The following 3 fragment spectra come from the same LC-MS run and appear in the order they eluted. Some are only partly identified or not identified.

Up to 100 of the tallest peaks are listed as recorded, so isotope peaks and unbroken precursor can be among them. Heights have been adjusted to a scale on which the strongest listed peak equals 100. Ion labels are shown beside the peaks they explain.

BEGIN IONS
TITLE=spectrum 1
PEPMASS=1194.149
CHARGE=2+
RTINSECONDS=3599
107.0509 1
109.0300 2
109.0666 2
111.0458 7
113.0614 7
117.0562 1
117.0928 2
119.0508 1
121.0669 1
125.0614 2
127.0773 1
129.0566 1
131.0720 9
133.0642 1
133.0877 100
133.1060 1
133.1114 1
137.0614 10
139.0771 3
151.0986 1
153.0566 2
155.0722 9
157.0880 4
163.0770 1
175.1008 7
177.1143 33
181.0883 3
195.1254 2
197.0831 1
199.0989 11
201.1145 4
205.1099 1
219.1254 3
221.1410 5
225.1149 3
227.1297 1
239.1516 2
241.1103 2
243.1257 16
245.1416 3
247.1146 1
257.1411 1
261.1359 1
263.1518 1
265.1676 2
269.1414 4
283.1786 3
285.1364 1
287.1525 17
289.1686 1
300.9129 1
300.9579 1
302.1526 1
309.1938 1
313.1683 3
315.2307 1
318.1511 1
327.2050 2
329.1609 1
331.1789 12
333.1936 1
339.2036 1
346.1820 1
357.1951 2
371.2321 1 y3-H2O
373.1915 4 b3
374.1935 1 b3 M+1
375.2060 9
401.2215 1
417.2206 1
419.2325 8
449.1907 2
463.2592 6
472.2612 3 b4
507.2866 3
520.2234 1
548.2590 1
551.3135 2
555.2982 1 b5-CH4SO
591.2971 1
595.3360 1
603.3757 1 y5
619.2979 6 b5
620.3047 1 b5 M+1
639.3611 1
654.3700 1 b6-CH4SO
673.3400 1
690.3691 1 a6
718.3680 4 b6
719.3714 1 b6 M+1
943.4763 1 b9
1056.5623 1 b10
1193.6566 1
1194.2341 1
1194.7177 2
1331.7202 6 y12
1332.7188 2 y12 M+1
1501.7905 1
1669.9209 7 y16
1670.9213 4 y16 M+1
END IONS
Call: AVW[Oxidation]VM[Oxidation]VPAGIPTNSTIDTLIEK (prob. 0.40); else anything else (prob. 0.60)
Neutral mass: 2386.283 Da

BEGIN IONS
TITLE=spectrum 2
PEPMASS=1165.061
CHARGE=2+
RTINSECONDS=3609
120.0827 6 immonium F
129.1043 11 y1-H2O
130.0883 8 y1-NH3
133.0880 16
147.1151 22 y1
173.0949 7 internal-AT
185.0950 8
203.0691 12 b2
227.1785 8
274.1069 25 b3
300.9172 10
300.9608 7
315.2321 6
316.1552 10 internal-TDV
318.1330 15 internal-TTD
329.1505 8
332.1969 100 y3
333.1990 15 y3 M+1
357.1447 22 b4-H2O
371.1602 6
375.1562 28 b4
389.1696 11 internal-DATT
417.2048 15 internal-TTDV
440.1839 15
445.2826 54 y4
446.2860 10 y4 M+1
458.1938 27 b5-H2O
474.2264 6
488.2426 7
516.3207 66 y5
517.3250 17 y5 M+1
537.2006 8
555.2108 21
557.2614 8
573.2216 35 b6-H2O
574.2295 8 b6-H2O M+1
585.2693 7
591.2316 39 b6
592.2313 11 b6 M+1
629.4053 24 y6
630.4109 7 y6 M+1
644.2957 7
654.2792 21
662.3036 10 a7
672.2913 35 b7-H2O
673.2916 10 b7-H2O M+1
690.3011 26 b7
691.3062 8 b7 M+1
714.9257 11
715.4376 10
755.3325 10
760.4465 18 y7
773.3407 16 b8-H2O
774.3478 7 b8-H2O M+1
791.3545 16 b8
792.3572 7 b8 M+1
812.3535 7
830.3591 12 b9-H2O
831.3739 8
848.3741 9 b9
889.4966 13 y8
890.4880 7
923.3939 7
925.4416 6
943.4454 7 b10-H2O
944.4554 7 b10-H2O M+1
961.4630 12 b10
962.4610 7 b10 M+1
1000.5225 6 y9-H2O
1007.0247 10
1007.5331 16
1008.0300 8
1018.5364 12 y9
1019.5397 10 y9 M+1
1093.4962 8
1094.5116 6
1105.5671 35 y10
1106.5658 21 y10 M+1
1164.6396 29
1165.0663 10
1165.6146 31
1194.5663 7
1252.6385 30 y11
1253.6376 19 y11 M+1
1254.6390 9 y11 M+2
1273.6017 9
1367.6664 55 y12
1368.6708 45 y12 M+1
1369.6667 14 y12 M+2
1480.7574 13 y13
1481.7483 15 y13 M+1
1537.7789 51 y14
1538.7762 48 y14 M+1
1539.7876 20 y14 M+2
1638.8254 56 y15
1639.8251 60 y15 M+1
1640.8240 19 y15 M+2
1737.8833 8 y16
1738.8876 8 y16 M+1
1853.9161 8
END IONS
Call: SDATTDVTGLDFSEEMLAIGQK selected as M+1 (prob. 0.99)
Mods: none; Protein match: Demethylmenaquinone methyltransferase (ubiE, A0AB35FW76); Protein's organism: Leuconostoc gelidum; Neutral mass: 2328.107 Da (M+1 peak)

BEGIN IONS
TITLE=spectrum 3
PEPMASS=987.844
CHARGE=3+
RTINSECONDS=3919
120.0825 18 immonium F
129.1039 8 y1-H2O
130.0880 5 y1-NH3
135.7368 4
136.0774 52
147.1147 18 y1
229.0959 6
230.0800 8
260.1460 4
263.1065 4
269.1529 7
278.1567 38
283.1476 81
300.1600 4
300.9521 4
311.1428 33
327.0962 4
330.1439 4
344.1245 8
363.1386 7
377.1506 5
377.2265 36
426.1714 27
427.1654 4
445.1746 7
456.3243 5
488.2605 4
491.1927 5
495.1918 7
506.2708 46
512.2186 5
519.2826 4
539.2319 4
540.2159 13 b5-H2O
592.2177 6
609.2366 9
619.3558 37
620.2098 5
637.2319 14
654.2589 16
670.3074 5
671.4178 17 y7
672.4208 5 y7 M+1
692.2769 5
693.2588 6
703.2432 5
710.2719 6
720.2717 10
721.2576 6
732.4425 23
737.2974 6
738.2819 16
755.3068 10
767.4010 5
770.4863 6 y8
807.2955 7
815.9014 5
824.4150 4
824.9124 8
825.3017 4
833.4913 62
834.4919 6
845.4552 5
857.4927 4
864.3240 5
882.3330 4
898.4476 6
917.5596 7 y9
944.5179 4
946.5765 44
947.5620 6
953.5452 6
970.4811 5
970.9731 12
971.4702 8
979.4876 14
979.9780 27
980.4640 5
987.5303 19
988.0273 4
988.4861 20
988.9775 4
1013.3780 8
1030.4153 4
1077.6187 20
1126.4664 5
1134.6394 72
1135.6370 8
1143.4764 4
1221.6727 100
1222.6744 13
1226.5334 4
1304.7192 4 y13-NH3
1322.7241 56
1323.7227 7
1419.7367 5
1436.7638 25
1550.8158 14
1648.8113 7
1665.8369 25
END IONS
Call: EMAPELANQIDGELQFDAAFVPSVGIAK selected as M+1 (prob. 0.50); else anything else (prob. 0.50)
Neutral mass: 2960.510 Da (M+1 peak)

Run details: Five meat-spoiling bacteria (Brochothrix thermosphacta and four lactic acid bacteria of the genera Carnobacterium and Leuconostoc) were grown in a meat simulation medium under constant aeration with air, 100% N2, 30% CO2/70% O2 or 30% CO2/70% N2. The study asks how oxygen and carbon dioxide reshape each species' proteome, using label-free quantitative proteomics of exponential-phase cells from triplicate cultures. Recorded for this sample: material: bacterial cells; medium: meat simulation medium; time: exponential growth phase. Digest: trypsin. Recorded with HCD fragmentation (instrument: Q Exactive HF-X).